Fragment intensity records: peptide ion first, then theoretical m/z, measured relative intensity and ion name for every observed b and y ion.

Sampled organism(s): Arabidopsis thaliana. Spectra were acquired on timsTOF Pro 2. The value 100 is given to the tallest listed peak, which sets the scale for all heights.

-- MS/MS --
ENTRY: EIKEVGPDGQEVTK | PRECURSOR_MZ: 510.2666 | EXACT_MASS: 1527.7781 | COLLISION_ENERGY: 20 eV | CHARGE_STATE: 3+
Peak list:
930.453 25 (y9)
873.431 59 (y8)
776.378 100 (y7)
661.352 54 (y6)
656.361 32 (b6)
643.833 79 (y12(2+))
604.330 52 (y5)
599.340 48 (b5)
476.271 68 (y4)
465.730 91 (y9(2+))
437.219 67 (y8(2+))
347.229 95 (y3)

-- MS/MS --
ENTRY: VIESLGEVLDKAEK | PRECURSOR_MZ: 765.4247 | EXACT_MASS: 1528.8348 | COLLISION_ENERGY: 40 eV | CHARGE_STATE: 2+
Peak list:
1430.774 57 (y13)
1317.690 49 (y12)
1188.647 68 (y11)
1101.615 23 (y10)
988.531 37 (y9)
931.509 42 (y8)
827.451 54 (b8)
802.467 78 (y7)
590.314 82 (y5)
475.287 85 (y4)
429.234 94 (b4)
347.193 100 (y3)
342.202 48 (b3)

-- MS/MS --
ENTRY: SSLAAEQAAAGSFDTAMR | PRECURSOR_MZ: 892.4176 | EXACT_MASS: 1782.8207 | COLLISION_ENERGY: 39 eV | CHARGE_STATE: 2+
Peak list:
1496.680 7 (y15)
1425.643 26 (y14)
1354.606 29 (y13)
1306.591 38 (b14)
1225.563 38 (y12)
1097.504 39 (y11)
1044.496 38 (b12)
1026.467 100 (y10)
957.464 29 (b11)
955.430 35 (y9)
900.442 32 (b10)
884.393 93 (y8)
829.405 69 (b9)
827.372 21 (y7)
758.368 46 (b8)
740.340 67 (y6)
687.331 32 (b7)
559.272 42 (b6)
478.244 65 (y4)
430.230 54 (b5)
359.193 73 (b4)

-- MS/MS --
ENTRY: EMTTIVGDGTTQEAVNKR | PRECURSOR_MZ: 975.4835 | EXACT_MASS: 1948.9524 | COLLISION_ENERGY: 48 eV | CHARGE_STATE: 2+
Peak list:
1374.697 69 (y13)
1275.629 77 (y12)
1103.580 54 (y10)
945.511 100 (y8)
904.408 79 (b9)
847.387 88 (b8)
675.338 73 (b6)
587.362 49 (y5)
576.270 92 (b5)

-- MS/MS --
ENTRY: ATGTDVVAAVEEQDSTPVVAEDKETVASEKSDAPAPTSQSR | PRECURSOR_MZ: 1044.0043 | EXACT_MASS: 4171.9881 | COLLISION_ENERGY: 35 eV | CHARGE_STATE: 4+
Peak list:
1202.085 10 (y23(2+))
1152.551 72 (y22(2+))
1116.528 68 (y11)
885.468 68 (b10)
843.432 48 (y8)
786.399 73 (b9)
715.362 41 (b8)
687.336 55 (y13(2+))
675.342 45 (y6)
644.325 45 (b7)
545.257 100 (b6)
331.161 81 (b4)

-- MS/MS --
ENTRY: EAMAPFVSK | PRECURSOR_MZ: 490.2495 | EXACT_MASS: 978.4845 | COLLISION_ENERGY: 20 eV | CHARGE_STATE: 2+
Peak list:
850.449 45 (y8)
779.412 51 (y7)
648.372 47 (y6)
577.334 100 (y5)
480.282 31 (y4)
403.165 56 (b4)

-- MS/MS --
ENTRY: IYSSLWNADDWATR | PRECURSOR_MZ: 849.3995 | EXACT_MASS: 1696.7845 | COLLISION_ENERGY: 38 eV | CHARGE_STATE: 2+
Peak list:
1422.632 26 (b12)
1421.644 23 (y12)
1134.496 64 (y9)
948.417 22 (y8)
935.462 18 (b8)
864.425 93 (b7)
834.374 98 (y7)
763.337 40 (y6)
750.382 61 (b6)
648.310 89 (y5)
564.303 100 (b5)
533.283 98 (y4)
451.219 73 (b4)
364.187 80 (b3)
347.204 27 (y3)

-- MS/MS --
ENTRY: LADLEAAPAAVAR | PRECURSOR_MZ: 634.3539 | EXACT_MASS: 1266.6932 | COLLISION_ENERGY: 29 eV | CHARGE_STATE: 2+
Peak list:
1083.579 59 (y11)
968.552 64 (y10)
855.468 68 (y9)
726.426 76 (y8)
684.356 98 (b7)
655.389 92 (y7)
613.319 10 (b6)
584.352 100 (y6)
542.282 73 (b5)
487.299 42 (y5)
413.239 64 (b4)
300.155 42 (b3)

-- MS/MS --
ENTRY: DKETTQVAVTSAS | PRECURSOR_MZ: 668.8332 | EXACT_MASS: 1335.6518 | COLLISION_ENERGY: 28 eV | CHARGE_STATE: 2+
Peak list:
1160.579 12 (b11)
1073.547 34 (b10)
972.500 34 (b9)
873.431 100 (b8)
802.394 14 (b7)
703.326 36 (b6)
634.341 54 (y7)
575.267 30 (b5)
535.272 36 (y6)
365.167 29 (y4)

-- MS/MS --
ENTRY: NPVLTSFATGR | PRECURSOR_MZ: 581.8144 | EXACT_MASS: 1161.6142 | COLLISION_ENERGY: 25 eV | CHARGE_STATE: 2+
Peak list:
951.526 100 (y9)
852.457 39 (y8)
739.373 63 (y7)
638.326 91 (y6)
551.294 40 (y5)
525.303 79 (b5)
424.255 54 (b4)
333.188 33 (y3)
311.171 71 (b3)

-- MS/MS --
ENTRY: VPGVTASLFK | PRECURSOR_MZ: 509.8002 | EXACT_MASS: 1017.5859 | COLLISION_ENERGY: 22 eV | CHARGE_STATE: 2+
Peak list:
919.525 78 (y9)
822.472 100 (y8)
666.382 56 (y6)
565.334 97 (y5)
407.265 94 (y3)
294.181 87 (y2)

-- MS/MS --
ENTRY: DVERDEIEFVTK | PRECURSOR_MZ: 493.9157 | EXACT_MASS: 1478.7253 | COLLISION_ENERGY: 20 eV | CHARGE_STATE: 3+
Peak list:
744.316 98 (b6)
736.424 64 (y6)
633.322 57 (y10(2+))
623.340 54 (y5)
568.801 85 (y9(2+))
494.297 96 (y4)
429.204 100 (b7(2+))